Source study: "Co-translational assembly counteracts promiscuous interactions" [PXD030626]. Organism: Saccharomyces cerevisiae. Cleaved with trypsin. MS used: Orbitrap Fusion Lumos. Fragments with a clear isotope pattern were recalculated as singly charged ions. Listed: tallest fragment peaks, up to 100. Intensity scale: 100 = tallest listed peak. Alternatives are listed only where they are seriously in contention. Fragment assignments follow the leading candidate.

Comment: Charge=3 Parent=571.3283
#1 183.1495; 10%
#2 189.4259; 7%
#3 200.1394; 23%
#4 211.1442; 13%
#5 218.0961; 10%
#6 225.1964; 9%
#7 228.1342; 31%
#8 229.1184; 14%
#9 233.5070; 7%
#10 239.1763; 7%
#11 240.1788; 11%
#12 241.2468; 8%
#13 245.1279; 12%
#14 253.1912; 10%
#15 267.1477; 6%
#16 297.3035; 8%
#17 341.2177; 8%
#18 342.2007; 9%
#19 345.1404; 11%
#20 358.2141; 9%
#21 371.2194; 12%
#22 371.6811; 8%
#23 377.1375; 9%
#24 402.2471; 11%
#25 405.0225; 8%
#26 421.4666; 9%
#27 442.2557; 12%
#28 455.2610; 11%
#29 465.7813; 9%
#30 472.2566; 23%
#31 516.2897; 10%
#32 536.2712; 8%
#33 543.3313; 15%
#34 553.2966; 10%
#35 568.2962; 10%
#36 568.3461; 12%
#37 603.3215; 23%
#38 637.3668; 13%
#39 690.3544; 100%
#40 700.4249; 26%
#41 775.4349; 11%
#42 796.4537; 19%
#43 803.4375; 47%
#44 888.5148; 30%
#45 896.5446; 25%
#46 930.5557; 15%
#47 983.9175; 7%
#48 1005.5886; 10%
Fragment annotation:
ion	m/z
a2+	200.1394
b2+	228.1342
int(LD)	229.1184
int(LNI)	341.2177
int(LLD)	342.2007
y3+	402.2471
b4+	455.2610
y4+	516.2897
b5+	568.3461
y5+	603.3215
y6+	690.3544
b7+	796.4537
y7+	803.4375
Sequence: NLNILLDILSSNINR, secure, 99%
PTMs: none | Calculated monoisotopic mass: 1710.9628 Da | Precursor error: +0.1 ppm | From protein: RNA polymerase I-specific transcription initiation factor RRN3 (RRN3, P36070) | Taxon: Saccharomyces cerevisiae | Measured neutral mass: 1710.963 Da